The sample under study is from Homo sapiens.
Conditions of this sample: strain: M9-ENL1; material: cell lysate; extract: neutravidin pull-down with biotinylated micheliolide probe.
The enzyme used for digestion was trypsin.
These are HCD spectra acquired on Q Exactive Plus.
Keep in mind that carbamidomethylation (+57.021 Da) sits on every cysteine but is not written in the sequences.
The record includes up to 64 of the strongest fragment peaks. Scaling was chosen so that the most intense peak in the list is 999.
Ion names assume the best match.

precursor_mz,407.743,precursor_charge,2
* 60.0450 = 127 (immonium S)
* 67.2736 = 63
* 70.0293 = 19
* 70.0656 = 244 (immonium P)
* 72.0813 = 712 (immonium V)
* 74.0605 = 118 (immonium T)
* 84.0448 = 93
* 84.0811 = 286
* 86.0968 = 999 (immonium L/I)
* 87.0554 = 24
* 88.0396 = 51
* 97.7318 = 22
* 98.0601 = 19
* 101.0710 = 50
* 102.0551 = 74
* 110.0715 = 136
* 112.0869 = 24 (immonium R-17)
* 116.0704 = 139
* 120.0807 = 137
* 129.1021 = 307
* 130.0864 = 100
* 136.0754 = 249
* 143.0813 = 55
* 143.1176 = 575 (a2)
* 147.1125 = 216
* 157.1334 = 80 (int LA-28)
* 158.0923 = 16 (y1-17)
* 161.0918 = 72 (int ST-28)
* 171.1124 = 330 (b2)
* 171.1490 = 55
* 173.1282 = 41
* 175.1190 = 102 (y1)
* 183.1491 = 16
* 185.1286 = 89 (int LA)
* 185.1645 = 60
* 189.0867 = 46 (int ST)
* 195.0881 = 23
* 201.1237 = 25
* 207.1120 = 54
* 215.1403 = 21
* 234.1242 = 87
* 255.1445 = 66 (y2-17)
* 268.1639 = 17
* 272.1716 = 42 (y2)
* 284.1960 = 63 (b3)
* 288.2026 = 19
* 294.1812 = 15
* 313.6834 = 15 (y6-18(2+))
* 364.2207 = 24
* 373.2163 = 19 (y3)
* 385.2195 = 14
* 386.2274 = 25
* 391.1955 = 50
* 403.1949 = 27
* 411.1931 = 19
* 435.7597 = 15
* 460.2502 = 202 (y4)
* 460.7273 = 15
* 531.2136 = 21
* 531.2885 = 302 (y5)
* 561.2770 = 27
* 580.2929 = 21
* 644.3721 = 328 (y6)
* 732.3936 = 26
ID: AVLASTPR
How sure: very high, 99%
PTMs: none
Molecular formula: C35H63N11O11
Monoisotopic mass: 813.4709 Da
Cleavages seen: 6 of 7
Protein match: MMS19 nucleotide excision repair protein homolog (MMS19, Q96T76)
Species: Homo sapiens
Precursor neutral mass: 813.471 Da
Residues whose order the peaks leave open: A1-V2